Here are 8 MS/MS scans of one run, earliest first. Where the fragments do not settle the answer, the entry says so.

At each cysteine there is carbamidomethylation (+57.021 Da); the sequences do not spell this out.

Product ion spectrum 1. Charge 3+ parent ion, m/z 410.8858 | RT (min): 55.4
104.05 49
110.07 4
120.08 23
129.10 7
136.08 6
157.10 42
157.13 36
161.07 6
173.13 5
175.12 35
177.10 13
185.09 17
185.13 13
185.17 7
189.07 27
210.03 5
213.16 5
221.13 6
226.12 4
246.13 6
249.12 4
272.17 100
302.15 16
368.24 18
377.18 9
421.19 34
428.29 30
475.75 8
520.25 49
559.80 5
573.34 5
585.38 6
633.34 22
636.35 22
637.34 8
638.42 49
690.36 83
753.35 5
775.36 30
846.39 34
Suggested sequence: LAFRPQMDPR, strong, 90%
Calculated monoisotopic mass: 1229.6339 Da; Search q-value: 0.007; Precursor neutral mass: 1229.636 Da
Fragment annotation:
272.17,y2
520.25,b9-17(2+)
104.05,imm. M
157.13,a2
175.12,y1
120.08,imm. F
185.13,b2
Further peaks fit a co-eluting peptide: MGLVMDR, charge 2, m/z 411.20; its peaks: b2 189.07, b3 302.15, y3 421.19, y5 633.34, y6 690.36

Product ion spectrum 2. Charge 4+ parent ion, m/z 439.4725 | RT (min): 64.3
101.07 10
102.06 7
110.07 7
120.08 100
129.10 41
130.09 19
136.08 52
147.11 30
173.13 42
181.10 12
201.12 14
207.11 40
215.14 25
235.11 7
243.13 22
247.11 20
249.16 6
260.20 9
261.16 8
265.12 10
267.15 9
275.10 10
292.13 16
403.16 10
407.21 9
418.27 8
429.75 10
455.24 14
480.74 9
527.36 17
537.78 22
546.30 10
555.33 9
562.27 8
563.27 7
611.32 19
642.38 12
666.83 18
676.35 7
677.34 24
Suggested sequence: IEYQFFEDKHSAIK, very strong, 99%
Calculated monoisotopic mass: 1753.8675 Da; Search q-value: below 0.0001; Precursor neutral mass: 1753.861 Da
Fragment annotation:
120.08,imm. F
136.08,imm. Y
129.10,y1-18
147.11,y1
215.14,a2
537.78,y9(2+)
243.13,b2
611.32,y10(2+)
130.09,y1-17
666.83,y11-17(2+)
292.13,internal YQ
455.24,y8-18(2+)
201.12,y4-17(2+)
101.07,imm. Q
555.33,y5
260.20,y2
418.27,y4
102.06,imm. E
110.07,imm. H

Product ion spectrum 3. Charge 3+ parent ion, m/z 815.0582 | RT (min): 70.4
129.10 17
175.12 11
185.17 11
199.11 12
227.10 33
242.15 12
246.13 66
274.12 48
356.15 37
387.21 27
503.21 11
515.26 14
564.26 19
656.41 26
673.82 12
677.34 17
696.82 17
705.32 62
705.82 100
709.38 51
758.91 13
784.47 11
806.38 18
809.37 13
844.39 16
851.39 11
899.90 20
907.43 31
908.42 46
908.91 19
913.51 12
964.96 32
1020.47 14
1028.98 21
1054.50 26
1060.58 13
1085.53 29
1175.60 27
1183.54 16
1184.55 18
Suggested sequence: CLLQIQASSGENKYSGTLDCAK, strong, 90%
Calculated monoisotopic mass: 2442.1519 Da; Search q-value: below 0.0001; Precursor neutral mass: 2442.153 Da
Fragment annotation:
246.13,a2
274.12,b2
908.42,y17(2+)
964.96,y18(2+)
1085.53,y20(2+)
387.21,b3
1028.98,y19(2+)
899.90,y17-17(2+)
129.10,y1-18
844.39,y16(2+)
515.26,b4
1020.47,y19-17(2+)
851.39,y8
Further peaks fit a co-eluting peptide: MSPEEFTEIM[Oxidation]NQR, charge 2, m/z 814.36; its peaks: y1 175.12, y4 564.26, y5 677.34, y6 806.38, y7 907.43, y8 1054.50, y9 1183.54

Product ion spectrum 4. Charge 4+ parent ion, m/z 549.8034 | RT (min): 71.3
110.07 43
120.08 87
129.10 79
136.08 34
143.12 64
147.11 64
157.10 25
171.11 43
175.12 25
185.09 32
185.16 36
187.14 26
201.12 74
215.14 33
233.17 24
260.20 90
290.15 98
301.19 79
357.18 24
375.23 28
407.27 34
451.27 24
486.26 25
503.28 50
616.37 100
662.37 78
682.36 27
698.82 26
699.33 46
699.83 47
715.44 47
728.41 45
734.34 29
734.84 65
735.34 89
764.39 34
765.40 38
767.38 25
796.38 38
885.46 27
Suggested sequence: VTHLTEDLNKQTTVIQDLK, strong, 90%
Calculated monoisotopic mass: 2195.1798 Da; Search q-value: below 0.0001; Precursor neutral mass: 2195.184 Da
Fragment annotation:
616.37,y5
260.20,y2
129.10,y1-18
201.12,b2
147.11,y1
503.28,y4
715.44,y6
110.07,imm. H
796.38,b7
486.26,y4-17
357.18,internal IQD
451.27,b4

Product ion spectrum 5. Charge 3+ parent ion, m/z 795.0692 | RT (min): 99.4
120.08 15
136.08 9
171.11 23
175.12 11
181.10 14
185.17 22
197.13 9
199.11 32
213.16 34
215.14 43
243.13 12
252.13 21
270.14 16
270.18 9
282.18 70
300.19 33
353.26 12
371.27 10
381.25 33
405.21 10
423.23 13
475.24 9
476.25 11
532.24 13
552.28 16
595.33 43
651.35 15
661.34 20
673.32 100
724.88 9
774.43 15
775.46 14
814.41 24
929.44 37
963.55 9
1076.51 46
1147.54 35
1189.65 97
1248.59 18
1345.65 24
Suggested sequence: VGLAQYSDTPTSEFLLSVYHR, strong, 90%
Calculated monoisotopic mass: 2382.1856 Da; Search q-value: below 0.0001; Precursor neutral mass: 2382.186 Da
Fragment annotation:
661.34,y5
774.43,y6
120.08,imm. F
175.12,y1
724.88,y12(2+)
136.08,imm. Y
475.24,y3
270.18,b3
Further peaks fit a co-eluting peptide: ELPTAFDYVEFTR, charge 2, m/z 794.39; its peaks: b2 243.13, y3 423.23, y4 552.28, y5 651.35, y6 814.41, y7 929.44, y8 1076.51, y9 1147.54, y10 1248.59, y11 1345.65

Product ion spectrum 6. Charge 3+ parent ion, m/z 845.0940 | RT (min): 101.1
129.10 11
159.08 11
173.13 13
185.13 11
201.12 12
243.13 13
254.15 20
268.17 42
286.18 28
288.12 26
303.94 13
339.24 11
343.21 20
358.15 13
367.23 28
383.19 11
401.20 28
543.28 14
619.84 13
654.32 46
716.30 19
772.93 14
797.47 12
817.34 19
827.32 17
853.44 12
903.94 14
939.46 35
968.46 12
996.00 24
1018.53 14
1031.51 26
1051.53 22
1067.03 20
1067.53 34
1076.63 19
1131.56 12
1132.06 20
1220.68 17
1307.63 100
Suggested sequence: ASLEAAIADAEQRGEM[Oxidation]AIKDAQTK, strong, 90%
Calculated monoisotopic mass: 2532.2490 Da; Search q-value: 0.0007; Precursor neutral mass: 2532.260 Da
Fragment annotation:
939.46,y17(2+)
1067.53,y20(2+) isotope
401.20,b4
1031.51,y19(2+)
996.00,y18(2+)
1067.03,y20(2+)
254.15,b3-18
1132.06,y21(2+) isotope
903.94,y16(2+)
543.28,b6
1131.56,y21(2+)
159.08,b2
129.10,y1-18
383.19,b4-18

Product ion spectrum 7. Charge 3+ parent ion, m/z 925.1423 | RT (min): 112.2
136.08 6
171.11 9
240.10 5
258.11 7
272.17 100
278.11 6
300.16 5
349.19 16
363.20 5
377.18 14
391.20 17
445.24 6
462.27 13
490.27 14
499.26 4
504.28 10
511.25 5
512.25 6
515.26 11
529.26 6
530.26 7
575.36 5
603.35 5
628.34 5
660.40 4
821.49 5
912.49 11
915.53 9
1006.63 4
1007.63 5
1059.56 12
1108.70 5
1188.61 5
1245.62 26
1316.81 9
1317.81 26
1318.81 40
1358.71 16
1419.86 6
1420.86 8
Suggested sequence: RDGGIPADPNNIFLSTGASDAIVTMLK, weak, 60% or something else, weak, 40%
Precursor neutral mass: 2772.405 Da
Fragment annotation:
499.26,b5
Further peaks fit a co-eluting peptide: VGGYILGEFGNLIAGDPR, charge 2, m/z 924.48; its peaks: y2 272.17, b4 377.18, b5 490.27, y5 515.26, b6 603.35, y6 628.34, y9 912.49, y10 1059.56, y11 1188.61, y12 1245.62, y13 1358.71

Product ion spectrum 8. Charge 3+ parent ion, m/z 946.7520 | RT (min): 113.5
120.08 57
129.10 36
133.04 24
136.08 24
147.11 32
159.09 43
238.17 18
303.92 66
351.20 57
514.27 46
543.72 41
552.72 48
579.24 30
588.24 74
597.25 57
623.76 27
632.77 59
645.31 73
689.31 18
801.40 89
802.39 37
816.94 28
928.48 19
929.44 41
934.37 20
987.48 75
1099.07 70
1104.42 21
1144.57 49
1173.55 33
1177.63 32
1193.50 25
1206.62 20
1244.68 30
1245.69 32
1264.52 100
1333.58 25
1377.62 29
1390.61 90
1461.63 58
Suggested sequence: AFFHGGDSDSTAAIAGCWWGVMYGFK, very strong, 99%
Calculated monoisotopic mass: 2837.2366 Da; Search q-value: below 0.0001; Precursor neutral mass: 2837.234 Da
Fragment annotation:
1264.52,b13
1390.61,y11
801.40,y7
987.48,y8
588.24,b12-18(2+)
645.31,y5
632.77,b13(2+)
1461.63,y12
120.08,imm. F
351.20,y3
597.25,b12(2+)
552.72,b11-18(2+)
514.27,y4
159.09,imm. W
129.10,y1-18
1173.55,y9
147.11,y1
1377.62,b14
623.76,b13-18(2+)
1333.58,y10
1193.50,b12
133.04,imm. C(cam)
136.08,imm. Y
1104.42,b11-18
934.37,b9
689.31,b14(2+)

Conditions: The sample material stems from Mus musculus. Experimental condition: genotype: wild type; health: healthy. Digestion enzyme: trypsin. Run on Q Exactive HF-X, fragmented with HCD.